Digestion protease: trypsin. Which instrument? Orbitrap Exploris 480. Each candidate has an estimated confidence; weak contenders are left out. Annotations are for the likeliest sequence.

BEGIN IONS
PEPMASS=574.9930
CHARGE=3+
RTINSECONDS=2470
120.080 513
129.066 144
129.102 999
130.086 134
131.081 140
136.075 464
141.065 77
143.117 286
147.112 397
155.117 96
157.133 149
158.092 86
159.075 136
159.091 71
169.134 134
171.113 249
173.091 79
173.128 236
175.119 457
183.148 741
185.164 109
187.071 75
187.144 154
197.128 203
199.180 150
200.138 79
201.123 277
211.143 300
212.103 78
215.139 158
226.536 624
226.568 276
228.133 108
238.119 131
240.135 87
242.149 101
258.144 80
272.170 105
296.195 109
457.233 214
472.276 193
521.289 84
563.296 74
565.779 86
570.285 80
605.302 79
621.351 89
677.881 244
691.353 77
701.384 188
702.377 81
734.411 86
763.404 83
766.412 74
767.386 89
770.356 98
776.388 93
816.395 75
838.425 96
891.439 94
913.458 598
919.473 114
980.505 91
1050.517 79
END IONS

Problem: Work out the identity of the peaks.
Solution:
| m/z | ion |
|---|---|
| 147.112 | y1 +K |
| 472.276 | y4 +PVE |
| 701.384 | y7 +SAA |
| 816.395 | y8 +N[Deamidated] |
| 913.458 | y9 +P |
| 457.233 | y9²⁺ |
| 521.289 | y10²⁺ +K |
| 621.351 | y12²⁺ +TV |
| 677.881 | y13²⁺ +I |
| 734.411 | y14²⁺ +I |
| 159.075 | b2 +GT |
| 129.102 | y1-H2O |
| 130.086 | y1-NH3 |
| 258.144 | y2-H2O |
| 141.065 | b2-H2O |
| 238.119 | b3-H2O |
| 131.081 | a2 |
| 228.133 | a3 |
| 240.135 | int AAP |

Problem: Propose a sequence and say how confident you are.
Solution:
1. GTPIITVKPN[Deamidated]SAAPVEK, confident

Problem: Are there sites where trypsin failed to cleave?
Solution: Missed sites: 0.